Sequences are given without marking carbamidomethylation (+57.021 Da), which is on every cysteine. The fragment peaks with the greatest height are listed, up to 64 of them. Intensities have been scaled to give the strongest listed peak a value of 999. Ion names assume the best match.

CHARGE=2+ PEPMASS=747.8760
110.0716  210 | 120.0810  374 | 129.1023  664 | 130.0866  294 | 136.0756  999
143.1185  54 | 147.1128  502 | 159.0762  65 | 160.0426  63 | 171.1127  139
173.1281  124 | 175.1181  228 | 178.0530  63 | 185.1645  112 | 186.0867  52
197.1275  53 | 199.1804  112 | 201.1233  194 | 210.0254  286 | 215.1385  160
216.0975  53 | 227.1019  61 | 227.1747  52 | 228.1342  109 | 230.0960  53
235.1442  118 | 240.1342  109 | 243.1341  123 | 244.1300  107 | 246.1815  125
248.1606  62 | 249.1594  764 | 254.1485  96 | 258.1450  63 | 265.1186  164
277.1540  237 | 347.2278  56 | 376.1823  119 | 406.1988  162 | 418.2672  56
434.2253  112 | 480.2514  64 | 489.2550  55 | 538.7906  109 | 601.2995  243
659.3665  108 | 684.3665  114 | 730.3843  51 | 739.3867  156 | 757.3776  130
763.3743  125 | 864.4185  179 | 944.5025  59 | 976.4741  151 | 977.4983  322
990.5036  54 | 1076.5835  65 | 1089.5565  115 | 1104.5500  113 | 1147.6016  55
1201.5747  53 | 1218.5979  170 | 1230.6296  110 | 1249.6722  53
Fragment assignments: [(147.11, "y1 +K"), (434.23, "y4 +TGE"), (684.37, "y6 +HI"), (976.47, "y8 +YE"), (1089.56, "y9 +L"), (1218.60, "y10 +E"), (277.15, "b2 +YI"), (406.20, "b3 +E"), (129.10, "y1-H2O"), (130.09, "y1-NH3"), (258.15, "y2-H2O"), (601.30, "b10-H2O++"), (249.16, "a2"), (159.08, "internal TG"), (197.13, "internal IT-H2O"), (215.14, "internal IT"), (243.13, "internal IE"), (110.07, "immonium H"), (136.08, "immonium Y")]
Leading candidate: YIELYEHITGEK, very high
Formula: C69H103N15O22
Monoisotopic mass: 1493.7402 Da
Error: -1.8 ppm
Intensity explained: 51%
Cleavages seen: 6 of 11
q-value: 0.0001

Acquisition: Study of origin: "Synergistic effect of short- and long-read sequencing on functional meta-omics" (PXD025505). The sample: organism: human gut metagenome; material: feces; clinical group: healthy; extract: protein fraction from sequential DNA/RNA/protein extraction, in-gel tryptic digest. The enzyme used for digestion was trypsin. The mass spectrometer was Q Exactive HF.